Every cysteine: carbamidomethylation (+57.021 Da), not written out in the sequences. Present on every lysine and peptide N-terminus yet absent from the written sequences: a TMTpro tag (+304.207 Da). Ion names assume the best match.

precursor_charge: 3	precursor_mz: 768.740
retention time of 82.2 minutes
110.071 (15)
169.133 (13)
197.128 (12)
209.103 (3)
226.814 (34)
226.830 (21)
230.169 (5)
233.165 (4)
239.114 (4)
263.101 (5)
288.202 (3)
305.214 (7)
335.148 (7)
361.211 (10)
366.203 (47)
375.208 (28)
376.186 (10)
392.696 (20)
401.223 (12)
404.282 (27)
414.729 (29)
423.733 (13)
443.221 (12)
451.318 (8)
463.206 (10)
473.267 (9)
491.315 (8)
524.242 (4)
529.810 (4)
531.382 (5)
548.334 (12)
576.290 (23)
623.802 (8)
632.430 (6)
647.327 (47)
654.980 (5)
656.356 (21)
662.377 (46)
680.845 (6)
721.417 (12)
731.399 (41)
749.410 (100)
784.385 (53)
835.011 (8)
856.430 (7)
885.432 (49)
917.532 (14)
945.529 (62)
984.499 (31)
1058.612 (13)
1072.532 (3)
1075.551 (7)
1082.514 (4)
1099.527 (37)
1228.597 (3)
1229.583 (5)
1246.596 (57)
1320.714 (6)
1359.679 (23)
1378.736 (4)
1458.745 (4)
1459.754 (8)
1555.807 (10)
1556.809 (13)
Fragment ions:
- imm H, 110.071
- internal-PV-CO, 169.133
- internal-PV, 197.128
- internal-HA, 209.103
- internal-TH, 239.114
- internal-FD, 263.101
- cleaved tag, 305.214
- y2, 335.148
- internal-IFD, 376.186
- y6 2+, 392.696
- b1, 404.282
- y7 2+, 443.221
- y3, 463.206
- b2, 491.315
- b3, 548.334
- y4, 576.290
- y10 2+, 623.802
- y5, 647.327
- b4, 662.377
- a5, 721.417
- b5-H2O, 731.399
- b5, 749.410
- y6, 784.385
- y7, 885.432
- a7, 917.532
- b7, 945.529
- y8, 984.499
- b8, 1058.612
- y9, 1099.527
- y10, 1246.596
- b10, 1320.714
- y11, 1359.679
- y12, 1458.745
- y13, 1555.807
- y13 iso1, 1556.809
Proposed peptides:
- VSGNSPVIFDVTHALQCR (firm, 99%)
Mods: only the fixed ones
Formula: C94[13C]7H163N27[15N]2O30S
Bonds covered: 16 of 17
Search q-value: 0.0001
Order not fixed by the main ion series: C17-R18

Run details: Protease for the digest: trypsin. The instrument in this experiment was Orbitrap Fusion Lumos.